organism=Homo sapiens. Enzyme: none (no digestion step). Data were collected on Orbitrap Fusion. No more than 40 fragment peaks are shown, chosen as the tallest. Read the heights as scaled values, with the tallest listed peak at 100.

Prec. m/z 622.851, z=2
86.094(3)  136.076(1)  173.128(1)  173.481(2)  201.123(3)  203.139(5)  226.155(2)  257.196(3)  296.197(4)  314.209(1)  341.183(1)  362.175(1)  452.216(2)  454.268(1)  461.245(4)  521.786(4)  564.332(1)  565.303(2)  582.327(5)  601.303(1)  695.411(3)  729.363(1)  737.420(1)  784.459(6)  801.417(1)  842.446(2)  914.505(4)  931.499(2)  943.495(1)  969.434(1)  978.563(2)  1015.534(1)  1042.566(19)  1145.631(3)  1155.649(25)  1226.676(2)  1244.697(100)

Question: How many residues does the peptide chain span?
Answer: Number of residues: 11.

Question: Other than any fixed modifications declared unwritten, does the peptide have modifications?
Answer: Yes, this peptide carries oxidation on M4.

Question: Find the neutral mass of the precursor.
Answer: Neutral mass: 1243.687 Da; formula: (m/z − 1.00728) × 2.

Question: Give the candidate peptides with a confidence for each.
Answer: VTIM[+15.9949]PKDIQLA - firm, 99%

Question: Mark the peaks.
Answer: 203.139 (y2) | 784.459 (y7) | 931.499 (y8) | 1145.631 (y10) | 201.123 (b2) | 314.209 (b3) | 461.245 (b4) | 801.417 (b7) | 914.505 (b8) | 1042.566 (b9) | 521.786 (b9^2) | 1155.649 (b10) | 296.197 (b3-18) | 737.420 (b7-64) | 978.563 (b9-64) | 173.128 (a2) | 1244.697 (precursor) | 341.183 (PKD internal) | 362.175 (TIM[+15.9949] internal) | 454.268 (PKDI internal) | 582.327 (PKDIQ internal) | 695.411 (PKDIQL internal)

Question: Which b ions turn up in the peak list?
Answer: b2, b3, b4, b7, b8, b9 and b10.

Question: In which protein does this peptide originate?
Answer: Histone H3.3 (H3-3A, P84243), residues 118 to 128; the same sequence is also encoded elsewhere (other genes: 4).